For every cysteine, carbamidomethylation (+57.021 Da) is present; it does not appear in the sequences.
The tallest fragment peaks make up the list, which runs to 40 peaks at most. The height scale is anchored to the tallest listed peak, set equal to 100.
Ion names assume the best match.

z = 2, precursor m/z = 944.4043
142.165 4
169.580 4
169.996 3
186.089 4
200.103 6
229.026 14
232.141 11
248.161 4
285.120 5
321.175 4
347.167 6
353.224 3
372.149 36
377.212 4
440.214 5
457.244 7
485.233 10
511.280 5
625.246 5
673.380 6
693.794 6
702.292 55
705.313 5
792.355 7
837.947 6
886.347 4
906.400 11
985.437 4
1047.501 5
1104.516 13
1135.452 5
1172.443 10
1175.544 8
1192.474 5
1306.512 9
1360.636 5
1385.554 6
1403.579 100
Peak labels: y(2) 232.14, y(3) 347.17, y(7) 705.31, y(8) 792.36, y(9) 906.40, y(12) 1135.45, y(13) 1192.47, y(14)²⁺ 625.25, y(15) 1306.51, y(16) 1403.58, y(16)²⁺ 702.29, b(4) 372.15, b(5) 485.23, y(16)-H2O 1385.55, internal AQ 200.10
Hits: {"DAQGLPGGGGGDNSGTAEN(+0.98)GR": "98%"}
Modified residues: deamidation on N19
Theoretical neutral mass: 1886.7991 Da
Bond coverage: 11 of 20
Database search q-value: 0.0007
Observed mass: 1886.794 Da
Order not fixed by the main ion series: D1-G4, G10-D12, G15-E18, G20-R21

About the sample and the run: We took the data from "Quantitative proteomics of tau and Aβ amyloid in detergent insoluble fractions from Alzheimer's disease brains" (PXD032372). Organism(s): Homo sapiens. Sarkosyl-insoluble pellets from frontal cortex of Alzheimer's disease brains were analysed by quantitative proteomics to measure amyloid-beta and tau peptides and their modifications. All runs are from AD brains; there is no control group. The sample: material: frontal cortex; clinical group: Alzheimer's disease. The digestion used trypsin. Fragment spectra were generated by HCD and measured on Orbitrap Eclipse.